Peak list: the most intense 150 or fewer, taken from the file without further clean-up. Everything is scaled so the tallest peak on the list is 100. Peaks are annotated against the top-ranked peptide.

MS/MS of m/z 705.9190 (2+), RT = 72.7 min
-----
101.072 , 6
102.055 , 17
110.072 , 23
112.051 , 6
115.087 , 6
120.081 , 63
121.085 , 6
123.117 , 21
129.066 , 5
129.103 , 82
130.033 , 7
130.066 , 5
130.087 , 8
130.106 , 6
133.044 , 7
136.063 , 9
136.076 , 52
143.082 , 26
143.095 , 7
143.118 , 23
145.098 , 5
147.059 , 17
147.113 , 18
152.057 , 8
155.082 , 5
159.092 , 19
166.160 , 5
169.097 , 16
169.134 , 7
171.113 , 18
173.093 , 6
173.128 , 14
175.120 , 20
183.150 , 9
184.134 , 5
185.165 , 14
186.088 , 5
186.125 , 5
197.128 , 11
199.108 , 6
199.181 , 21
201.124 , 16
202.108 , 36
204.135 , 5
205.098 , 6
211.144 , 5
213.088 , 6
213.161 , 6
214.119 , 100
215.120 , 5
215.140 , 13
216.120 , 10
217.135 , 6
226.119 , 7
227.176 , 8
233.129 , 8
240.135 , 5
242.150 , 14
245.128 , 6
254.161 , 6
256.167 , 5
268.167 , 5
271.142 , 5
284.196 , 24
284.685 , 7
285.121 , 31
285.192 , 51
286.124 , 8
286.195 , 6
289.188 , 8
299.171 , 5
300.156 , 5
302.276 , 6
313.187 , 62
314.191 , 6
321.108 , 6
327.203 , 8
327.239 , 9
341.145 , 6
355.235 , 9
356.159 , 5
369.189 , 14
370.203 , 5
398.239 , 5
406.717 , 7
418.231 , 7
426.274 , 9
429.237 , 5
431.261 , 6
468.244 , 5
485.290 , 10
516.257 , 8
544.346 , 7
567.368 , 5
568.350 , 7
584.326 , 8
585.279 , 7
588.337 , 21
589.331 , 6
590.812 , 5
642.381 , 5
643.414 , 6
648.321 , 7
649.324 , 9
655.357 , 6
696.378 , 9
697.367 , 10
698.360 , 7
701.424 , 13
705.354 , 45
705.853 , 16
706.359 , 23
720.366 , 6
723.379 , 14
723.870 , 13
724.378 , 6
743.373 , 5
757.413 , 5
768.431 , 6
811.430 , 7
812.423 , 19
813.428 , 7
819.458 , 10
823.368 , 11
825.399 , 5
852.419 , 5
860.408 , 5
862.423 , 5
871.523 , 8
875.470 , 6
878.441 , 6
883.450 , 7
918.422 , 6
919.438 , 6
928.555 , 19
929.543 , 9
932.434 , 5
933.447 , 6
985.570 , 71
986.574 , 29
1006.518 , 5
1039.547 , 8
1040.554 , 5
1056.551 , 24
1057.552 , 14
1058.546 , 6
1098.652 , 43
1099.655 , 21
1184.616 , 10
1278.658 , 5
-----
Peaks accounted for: y1 (147.113) | y3 (289.188) | y4 (418.231) | y6 (588.337) | y7 (701.424) | y9 (871.523) | y10 (928.555) | y11 (985.570) | y12 (1098.652) | b2 (143.082) | b3 (214.119) | b4 (313.187) | b5 (426.274) | y1-H2O (129.103) | y1-NH3 (130.087) | y2-NH3 (201.124) | a2 (115.087) | a3 (186.125) | a4 (285.192) | internal-AAV (242.150) | internal-AVI (284.196) | internal-GLE (300.156) | internal-VIGG (327.203) | internal-AAVI (355.235) | immonium E (102.055) | b3+i (215.120) | a4+i (286.195) | b4+i (314.191) | y11+i (986.574) | y12+i (1099.655)
ID: AAAVIGGGLLGLEAAK
Estimated confidence: 99%
Mods: none
Molecular formula: C63H111N17O19
Bonds covered: 11 of 15
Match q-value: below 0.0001
Source protein: Nitrite reductase [NAD(P)H] (Esi_0249_0028, D7FTB4)
Protein positions: 163-178
Species: Ectocarpus siliculosus
Observed mass: 1409.823 Da
Order not fixed by the main ion series: G8-L9, G11-L12

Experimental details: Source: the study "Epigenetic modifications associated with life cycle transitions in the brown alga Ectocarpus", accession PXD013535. Organism of origin: Ectocarpus siliculosus. Experimental condition: strain: Ec32; material: histones from isolated nuclei; extract: acid-extracted histones, SDS-PAGE gel band, protease digest. Digest: trypsin. The fragmentation method was HCD, and the measurements were made on Q Exactive HF-X.